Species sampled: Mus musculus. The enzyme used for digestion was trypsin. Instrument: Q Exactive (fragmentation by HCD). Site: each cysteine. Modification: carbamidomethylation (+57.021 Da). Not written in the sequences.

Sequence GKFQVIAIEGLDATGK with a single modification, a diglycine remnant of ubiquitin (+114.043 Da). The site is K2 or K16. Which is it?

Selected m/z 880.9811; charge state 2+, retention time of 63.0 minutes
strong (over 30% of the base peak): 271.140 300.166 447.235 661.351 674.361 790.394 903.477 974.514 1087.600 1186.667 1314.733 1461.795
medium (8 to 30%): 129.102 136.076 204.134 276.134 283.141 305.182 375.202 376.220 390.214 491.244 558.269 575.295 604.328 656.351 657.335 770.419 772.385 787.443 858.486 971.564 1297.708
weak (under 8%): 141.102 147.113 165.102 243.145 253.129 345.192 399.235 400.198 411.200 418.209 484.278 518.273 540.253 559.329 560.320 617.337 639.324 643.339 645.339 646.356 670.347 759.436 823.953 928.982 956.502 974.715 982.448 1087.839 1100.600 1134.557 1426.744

On the basis of y8 at 790.394, y10 at 974.514 and y11 at 1087.600, the site that fits is K2, not K16. The modified residue is K2: GK(+114.04)FQVIAIEGLDATGK.

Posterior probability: 99%
Annotated peaks: 1087.600 = y11, 974.514 = y10, 790.394 = y8, 1461.795 = y14, 300.166 = b2, 1186.667 = y12, 661.351 = y7, 903.477 = y9, 447.235 = b3, 1314.733 = y13, 674.361 = b5, 276.134 = internal FQ, 787.443 = b6, 376.220 = y4, 204.134 = y2, 858.486 = b7, 305.182 = y3, 491.244 = y5, 375.202 = internal FQV, 575.295 = b4, 558.269 = b4-NH3, 129.102 = y1-H2O, 772.385 = y8-H2O, 1297.708 = y13-NH3, 971.564 = b8, 657.335 = b5-NH3, 390.214 = internal K(+114.04)F, 770.419 = b6-NH3, 656.351 = b5-H2O, 604.328 = y6, 283.141 = b2-NH3, 147.113 = y1, 956.502 = y10-H2O, 518.273 = internal K(+114.04)FQ, 617.337 = internal K(+114.04)FQV, 643.339 = y7-H2O, 1100.600 = b9